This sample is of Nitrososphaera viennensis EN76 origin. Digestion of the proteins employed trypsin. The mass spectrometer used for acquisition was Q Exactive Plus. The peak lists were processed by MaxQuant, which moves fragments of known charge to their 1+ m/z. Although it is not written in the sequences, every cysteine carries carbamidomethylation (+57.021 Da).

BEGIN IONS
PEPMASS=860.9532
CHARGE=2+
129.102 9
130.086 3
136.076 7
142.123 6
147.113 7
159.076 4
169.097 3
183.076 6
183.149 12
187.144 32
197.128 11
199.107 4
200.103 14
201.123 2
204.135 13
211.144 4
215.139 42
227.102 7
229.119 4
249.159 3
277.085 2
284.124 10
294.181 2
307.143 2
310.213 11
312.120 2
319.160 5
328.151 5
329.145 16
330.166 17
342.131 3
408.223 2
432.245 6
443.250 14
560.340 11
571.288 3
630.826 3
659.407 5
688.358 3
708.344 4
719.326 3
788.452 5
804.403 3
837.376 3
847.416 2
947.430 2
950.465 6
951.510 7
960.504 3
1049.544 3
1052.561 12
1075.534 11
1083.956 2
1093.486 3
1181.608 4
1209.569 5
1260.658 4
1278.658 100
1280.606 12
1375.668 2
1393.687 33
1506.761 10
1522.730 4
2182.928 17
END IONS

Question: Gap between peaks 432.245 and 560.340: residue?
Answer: Observed difference: 128.095. Matching residue: lysine (K). Residue mass: 128.095.

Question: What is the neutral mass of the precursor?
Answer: With 1.00728 as the proton mass, (m/z − 1.00728) × 2 = 1719.892 Da.

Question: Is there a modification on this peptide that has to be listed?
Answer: No reportable modification.

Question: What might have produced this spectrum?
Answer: ITIDPETYEVKLDGK
Match confidence: very high, 99%

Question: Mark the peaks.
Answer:
147.113 → y1 +K
204.135 → y2 +G
319.160 → y3 +D
432.245 → y4 +L
560.340 → y5 +K
659.407 → y6 +V
788.452 → y7 +E
951.510 → y8 +Y
1052.561 → y9 +T
1181.608 → y10 +E
1278.658 → y11 +P
1393.687 → y12 +D
1506.761 → y13 +I
804.403 → y14²⁺ +T
215.139 → b2 +IT
443.250 → b4 +ID
129.102 → y1-H2O
130.086 → y1-NH3
1260.658 → y11-H2O
630.826 → y11-H2O²⁺
1375.668 → y12-H2O
197.128 → b2-H2O
310.213 → b3-H2O
187.144 → a2
199.107 → internal PE-CO
201.123 → internal ID-CO
227.102 → internal PE
229.119 → internal ID
328.151 → internal PET
330.166 → internal TID
342.131 → internal DPE
719.326 → internal PETYEV
136.076 → imm Y

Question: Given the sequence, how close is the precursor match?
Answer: The expected m/z is 860.9538, making the error -0.7 ppm.